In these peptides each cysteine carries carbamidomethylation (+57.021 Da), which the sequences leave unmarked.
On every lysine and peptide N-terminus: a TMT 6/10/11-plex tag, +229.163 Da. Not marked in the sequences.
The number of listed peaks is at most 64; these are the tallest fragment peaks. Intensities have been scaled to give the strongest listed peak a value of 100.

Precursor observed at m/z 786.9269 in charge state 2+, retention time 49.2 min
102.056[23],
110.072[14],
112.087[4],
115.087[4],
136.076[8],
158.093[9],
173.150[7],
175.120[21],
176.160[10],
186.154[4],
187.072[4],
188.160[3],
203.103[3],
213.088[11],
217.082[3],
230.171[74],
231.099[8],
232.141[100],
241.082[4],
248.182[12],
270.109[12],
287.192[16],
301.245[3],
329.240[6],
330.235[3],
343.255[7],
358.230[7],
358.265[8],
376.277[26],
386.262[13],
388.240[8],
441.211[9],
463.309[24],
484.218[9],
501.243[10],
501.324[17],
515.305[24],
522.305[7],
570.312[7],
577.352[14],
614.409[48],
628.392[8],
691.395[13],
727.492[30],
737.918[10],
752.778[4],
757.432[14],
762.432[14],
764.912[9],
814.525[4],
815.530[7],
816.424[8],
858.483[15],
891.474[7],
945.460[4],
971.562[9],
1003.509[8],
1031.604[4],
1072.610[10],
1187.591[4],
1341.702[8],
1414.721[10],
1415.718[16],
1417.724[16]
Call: GVEIETITPGDGR (prob. 99%)
Mods: only the fixed ones
Mass error: +2.2 ppm
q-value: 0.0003
Source protein: peptidylprolyl isomerase (LOC100705189, A0A669EC35)
Organism: Oreochromis niloticus
Measured neutral mass: 1571.839 Da
Interpreted peaks:
m/z 175.120: y1
m/z 232.141: y2
m/z 501.243: y5
m/z 816.424: y8
m/z 945.460: y9
m/z 1187.591: y11
m/z 287.192: b1
m/z 386.262: b2
m/z 515.305: b3
m/z 628.392: b4
m/z 757.432: b5
m/z 858.483: b6
m/z 971.562: b7
m/z 1072.610: b8
m/z 1341.702: b11
m/z 158.093: y1-NH3
m/z 484.218: y5-NH3
m/z 358.265: a2
m/z 270.109: int PGD
m/z 102.056: immonium E
m/z 112.087: immonium R-NH3
m/z 230.171: whole tag

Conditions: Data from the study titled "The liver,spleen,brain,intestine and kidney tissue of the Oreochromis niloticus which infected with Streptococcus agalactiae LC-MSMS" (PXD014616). Material from Oreochromis niloticus niloticus was analysed. Conditions of this sample: fraction: 5. Digestion: trypsin. The spectra come from Q Exactive, and fragmentation was by HCD.